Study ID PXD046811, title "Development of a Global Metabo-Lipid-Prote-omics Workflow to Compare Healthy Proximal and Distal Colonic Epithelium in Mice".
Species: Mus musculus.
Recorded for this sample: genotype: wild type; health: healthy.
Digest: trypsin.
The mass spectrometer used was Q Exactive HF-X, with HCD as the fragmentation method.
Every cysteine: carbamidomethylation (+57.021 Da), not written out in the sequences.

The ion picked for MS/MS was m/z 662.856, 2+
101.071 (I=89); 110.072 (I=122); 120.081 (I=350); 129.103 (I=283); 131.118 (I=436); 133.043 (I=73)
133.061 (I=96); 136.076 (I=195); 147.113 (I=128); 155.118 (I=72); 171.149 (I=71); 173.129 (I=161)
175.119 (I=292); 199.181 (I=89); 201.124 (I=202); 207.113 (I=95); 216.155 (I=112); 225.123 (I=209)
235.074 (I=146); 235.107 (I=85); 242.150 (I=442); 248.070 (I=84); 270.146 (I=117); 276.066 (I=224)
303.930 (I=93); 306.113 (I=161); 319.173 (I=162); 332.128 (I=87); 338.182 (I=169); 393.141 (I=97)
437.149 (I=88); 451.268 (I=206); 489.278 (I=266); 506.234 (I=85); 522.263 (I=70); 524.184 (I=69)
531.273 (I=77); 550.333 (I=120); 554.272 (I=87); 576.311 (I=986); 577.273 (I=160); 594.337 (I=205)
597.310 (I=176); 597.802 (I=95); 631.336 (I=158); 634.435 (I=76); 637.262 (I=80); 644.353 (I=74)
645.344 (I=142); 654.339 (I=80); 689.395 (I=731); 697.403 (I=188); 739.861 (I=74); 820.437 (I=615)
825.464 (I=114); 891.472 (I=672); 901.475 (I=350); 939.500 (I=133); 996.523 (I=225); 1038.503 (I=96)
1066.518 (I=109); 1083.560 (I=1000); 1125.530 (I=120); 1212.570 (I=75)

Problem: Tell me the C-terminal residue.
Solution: That is arginine (R).

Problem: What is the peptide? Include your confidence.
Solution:
#1 LQSGNQFVLYR, secure

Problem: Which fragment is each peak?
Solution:
101.071,Q immonium
120.081,F immonium
136.076,Y immonium
175.119,y1
225.123,b2-NH3
242.150,b2
338.182,y2
451.268,y3
550.333,y4
597.310,y10-H2O^2
597.802,y10-NH3^2
654.339,p-NH3^2
697.403,y5
825.464,y6
939.500,y7
996.523,y8
1083.560,y9
Probably co-isolated: LSSM(+15.99)AMISGLSGR, 2+, precursor 663.33. Ions: b2 201.124, y3 319.173, y5 489.278, y6 576.311, y7 689.395, y8 820.437, y9 891.472, y10 1038.503, y12 1212.570